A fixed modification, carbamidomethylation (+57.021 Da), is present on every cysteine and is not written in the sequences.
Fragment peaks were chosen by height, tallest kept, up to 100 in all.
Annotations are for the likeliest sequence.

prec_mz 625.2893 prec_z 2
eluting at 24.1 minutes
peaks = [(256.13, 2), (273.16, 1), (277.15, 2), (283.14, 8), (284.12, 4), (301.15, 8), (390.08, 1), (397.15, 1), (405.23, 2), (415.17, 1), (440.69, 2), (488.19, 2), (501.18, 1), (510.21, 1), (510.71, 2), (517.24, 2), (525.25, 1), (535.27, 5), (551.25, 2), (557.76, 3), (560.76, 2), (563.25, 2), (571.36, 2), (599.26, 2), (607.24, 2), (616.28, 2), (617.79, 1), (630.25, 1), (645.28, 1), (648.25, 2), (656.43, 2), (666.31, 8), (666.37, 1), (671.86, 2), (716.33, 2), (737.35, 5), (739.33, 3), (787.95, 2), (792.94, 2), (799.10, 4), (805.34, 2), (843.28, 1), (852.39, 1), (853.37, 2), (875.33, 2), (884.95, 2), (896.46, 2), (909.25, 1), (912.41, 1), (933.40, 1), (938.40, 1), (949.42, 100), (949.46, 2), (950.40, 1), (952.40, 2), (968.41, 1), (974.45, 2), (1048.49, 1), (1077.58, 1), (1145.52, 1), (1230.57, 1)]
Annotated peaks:
535.27	y5+
666.31	y6+
737.35	y7+
949.42	y9+
1048.49	y10+
301.15	b3+
283.14	b3-H2O+
284.12	b3-NH3+
273.16	a3+
616.28	precursor-H2O++
Peptide call: NSVPDAMMTAGR
Confidence: probable, 90%
Next best: nothing close
PTMs: none; Molecular formula: C49H84N16O18S2; Error: +4.0 ppm; Intensity explained: 61%; Backbone bonds with an ion: 5 of 11; Order not fixed by the main ion series: N1-S2, P4-D5, M8-R12

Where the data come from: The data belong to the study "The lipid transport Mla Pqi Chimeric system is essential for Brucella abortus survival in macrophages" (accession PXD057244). Sample from Brucella abortus. The proteins underwent trypsin digestion. Mass spectrometer used: timsTOF Pro.